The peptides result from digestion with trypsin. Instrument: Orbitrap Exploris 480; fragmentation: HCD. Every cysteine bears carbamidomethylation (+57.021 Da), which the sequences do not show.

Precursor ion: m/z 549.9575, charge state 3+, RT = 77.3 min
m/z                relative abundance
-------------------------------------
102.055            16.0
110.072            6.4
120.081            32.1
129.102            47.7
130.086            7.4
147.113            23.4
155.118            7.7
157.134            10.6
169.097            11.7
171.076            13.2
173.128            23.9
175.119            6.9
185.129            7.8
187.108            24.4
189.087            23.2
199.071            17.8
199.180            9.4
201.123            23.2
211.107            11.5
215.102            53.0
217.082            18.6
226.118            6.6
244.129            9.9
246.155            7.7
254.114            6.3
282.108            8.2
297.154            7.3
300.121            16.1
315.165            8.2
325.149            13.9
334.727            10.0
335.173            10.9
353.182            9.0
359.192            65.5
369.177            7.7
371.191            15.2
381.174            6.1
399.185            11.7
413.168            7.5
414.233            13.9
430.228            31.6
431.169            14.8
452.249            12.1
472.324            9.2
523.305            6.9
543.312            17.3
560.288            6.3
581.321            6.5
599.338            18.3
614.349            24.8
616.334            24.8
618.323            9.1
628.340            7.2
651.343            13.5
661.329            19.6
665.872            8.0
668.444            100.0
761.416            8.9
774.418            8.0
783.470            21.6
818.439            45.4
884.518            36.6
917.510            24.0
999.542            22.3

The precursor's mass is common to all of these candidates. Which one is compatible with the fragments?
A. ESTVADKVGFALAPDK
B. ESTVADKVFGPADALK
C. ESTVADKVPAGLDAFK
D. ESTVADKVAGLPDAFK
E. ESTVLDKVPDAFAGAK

Option A, ESTVADKVGFALAPDK. The b and y ion matches total 12 for A, 8 for B, 7 for C, 7 for D and 4 for E.

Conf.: firm, 99%
What each peak is: {"147.11": "y1", "359.19": "y3", "430.23": "y4", "543.31": "y5", "614.35": "y6", "761.42": "y7", "818.44": "y8", "917.51": "y9", "523.31": "y10++", "616.33": "y12++", "665.87": "y13++", "217.08": "b2", "129.10": "y1-H2O", "130.09": "y1-NH3", "244.13": "y2-H2O", "199.07": "b2-H2O", "300.12": "b3-H2O", "399.19": "b4-H2O", "102.06": "a1", "189.09": "a2", "315.17": "internal ADK", "414.23": "internal VADK", "120.08": "imm(F)"}
Probably co-isolated: VDTDPVLLAR, charge 2, m/z 549.81; its peaks: y1 175.12, b2 215.10, y2 246.16, y4 472.32, y6 668.44, y7 783.47, y8 884.52, y9 999.54